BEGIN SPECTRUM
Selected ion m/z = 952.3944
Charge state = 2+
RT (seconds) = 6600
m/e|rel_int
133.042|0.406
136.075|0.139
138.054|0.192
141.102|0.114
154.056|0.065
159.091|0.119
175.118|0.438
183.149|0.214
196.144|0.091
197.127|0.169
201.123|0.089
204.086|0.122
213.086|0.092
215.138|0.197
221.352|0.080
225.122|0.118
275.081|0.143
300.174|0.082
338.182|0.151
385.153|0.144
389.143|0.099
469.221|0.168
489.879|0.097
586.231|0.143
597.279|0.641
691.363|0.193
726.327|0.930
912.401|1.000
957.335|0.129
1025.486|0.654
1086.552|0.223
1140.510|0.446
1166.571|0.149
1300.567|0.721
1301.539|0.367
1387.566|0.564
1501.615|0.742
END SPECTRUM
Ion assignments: 175.118 [y1 +R] | 338.182 [y2 +Y] | 469.221 [y3 +M] | 597.279 [y4 +Q] | 726.327 [y5 +E] | 912.401 [y6 +W] | 1025.486 [y7 +L] | 1140.510 [y8 +D] | 1387.566 [y10 +SC[+57.0215]] | 1501.615 [y11 +N] | 225.122 [b2-H2O] | 385.153 [b3-H2O] | 586.231 [b5-H2O] | 215.138 [a2] | 275.081 [int. C[+57.0215]N] | 133.042 [imm(C(cam))] | 136.075 [imm(Y)] | 159.091 [imm(W)]
Leading candidate: ELC[+57.0215]NSC[+57.0215]DLWEQMYR
Confidence: secure, 99%
Mods: carbamidomethylation on C3 and carbamidomethylation on C6; Elemental formula: C79H118N22O27S3; Explained intensity: 68%; Cleavages seen: 10 of 13; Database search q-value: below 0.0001; Neutral mass: 1902.774 Da; Stretches of unproven order: E1-C3, S5-C6

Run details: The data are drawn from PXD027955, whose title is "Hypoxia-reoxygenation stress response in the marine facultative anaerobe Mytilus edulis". The sample material stems from Mytilus edulis. Recorded for this sample: material: digestive gland mitochondria; extract: phosphoprotein enrichment; treatment: hypoxia-reoxygenation (10 min anoxia, 15 min reoxygenation). Peptides were generated by digestion with trypsin. Which instrument? Q Exactive.